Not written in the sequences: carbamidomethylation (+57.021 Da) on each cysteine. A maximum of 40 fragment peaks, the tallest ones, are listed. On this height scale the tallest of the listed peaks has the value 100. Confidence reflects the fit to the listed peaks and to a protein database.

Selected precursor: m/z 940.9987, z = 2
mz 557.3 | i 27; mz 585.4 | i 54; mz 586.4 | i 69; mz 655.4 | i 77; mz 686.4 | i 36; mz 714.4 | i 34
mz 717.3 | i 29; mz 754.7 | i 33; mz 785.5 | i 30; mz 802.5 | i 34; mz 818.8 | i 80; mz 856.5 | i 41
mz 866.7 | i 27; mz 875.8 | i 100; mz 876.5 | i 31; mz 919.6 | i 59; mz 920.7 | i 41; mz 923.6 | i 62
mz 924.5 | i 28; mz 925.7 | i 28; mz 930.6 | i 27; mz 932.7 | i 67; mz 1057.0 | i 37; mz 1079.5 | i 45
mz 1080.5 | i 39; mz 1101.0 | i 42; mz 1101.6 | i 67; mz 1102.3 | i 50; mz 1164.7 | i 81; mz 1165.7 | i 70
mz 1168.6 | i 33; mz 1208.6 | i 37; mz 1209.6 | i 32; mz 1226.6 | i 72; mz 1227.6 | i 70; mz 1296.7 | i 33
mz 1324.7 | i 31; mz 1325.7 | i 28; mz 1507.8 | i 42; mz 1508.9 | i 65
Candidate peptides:
#1 GLMAALCPHKFPAIQNL | near certain, 99%
Mods: only the fixed ones
Molecular formula: C85H137N23O21S2
Mass error: +1.5 ppm
Matched intensity: 43%
Bond coverage: 7 of 16
From protein: Monocyte differentiation antigen CD14 (CD14, P08571)
Taxon: Homo sapiens
Order not fixed by the main ion series: G1-A4, A5-L6, P8-H9, P12-I14, Q15-L17
Labelled peaks:
557.3: b6
655.4: y6
717.3: b7
802.5: y7
930.6: y8
1079.5: b10
1080.5: b10 isotope
1164.7: y10
1165.7: y10 isotope
1208.6: b11-H2O
1209.6: b11-H2O isotope
1226.6: b11
1227.6: b11 isotope
1324.7: y11
1325.7: y11 isotope
1507.8: b14
1508.9: y13

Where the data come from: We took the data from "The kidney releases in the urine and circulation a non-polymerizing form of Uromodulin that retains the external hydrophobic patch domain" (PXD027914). The sample was sourced from Homo sapiens. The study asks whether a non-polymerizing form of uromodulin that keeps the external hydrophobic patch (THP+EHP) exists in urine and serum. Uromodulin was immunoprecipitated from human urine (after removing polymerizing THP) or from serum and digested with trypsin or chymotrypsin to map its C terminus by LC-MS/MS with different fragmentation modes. Sample details: method: Orbitrap Fusion Lumos, trypsin digest, CID. Digestion protease: trypsin. Fragmentation mode: CID. Expect fragment mass errors of up to 0.5 m/z.